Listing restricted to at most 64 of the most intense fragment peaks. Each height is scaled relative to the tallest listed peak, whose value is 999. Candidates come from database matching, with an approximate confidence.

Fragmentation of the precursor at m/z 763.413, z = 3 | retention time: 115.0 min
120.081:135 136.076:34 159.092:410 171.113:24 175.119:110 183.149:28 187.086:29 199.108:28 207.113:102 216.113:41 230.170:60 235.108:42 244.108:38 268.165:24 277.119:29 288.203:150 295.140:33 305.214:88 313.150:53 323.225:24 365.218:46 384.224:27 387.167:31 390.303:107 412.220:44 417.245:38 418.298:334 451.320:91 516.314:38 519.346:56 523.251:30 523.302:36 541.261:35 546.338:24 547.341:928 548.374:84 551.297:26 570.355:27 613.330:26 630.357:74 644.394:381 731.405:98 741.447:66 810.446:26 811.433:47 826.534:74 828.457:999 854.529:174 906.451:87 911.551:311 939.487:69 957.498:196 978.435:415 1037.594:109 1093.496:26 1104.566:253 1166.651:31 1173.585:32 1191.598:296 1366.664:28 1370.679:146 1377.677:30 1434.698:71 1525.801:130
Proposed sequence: [+304.2071]-IEPPLGWSFEPTNVELR - confident
Chemical formula: C100[13C]7H163N23[15N]2O30 | Theoretical neutral mass: 2287.2173 Da | Backbone bonds with an ion: 16 of 16 | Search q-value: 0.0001 | Organism: Mus musculus | Observed mass: 2287.217 Da | Order taken from the database: none
Fragment annotation: 175.119 = y1+, 288.203 = y2+, 417.245 = y3+, 516.314 = y4+, 630.357 = y5+, 731.405 = y6+, 828.457 = y7+, 957.498 = y8+, 1104.566 = y9+, 1191.598 = y10+, 1377.677 = y11+, 1434.698 = y12+, 418.298 = b1+, 547.341 = b2+, 644.394 = b3+, 741.447 = b4+, 854.529 = b5+, 911.551 = b6+, 613.330 = y5-NH3+, 810.446 = y7-H2O+, 811.433 = y7-NH3+, 939.487 = y8-H2O+, 1173.585 = y10-H2O+, 1166.651 = b8-H2O+, 390.303 = a1+, 519.346 = a2+, 826.534 = a5+, 171.113 = internal LG, 199.108 = internal PT, 207.113 = internal SF-CO, 216.113 = internal GW-CO, 235.108 = internal SF, 244.108 = internal GW, 268.165 = internal PLG, 277.119 = internal FE, 295.140 = internal PTN-H2O, 313.150 = internal PTN, 365.218 = internal PPLG, 412.220 = internal PTNV, 541.261 = internal PTNVE, 551.297 = internal PPLGW, 120.081 = immonium F, 159.092 = immonium W, 305.214 = cleaved tag

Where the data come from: The sample material stems from Mus musculus. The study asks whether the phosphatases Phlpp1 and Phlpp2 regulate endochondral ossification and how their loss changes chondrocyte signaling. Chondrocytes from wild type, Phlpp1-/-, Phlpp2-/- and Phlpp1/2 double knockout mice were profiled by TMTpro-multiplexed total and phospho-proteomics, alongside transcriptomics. Sample details: material: chondrocytes; extract: total protein (unenriched); fraction: 07. The protein sample was treated with trypsin for digestion. Acquisition instrument: Orbitrap Fusion Lumos.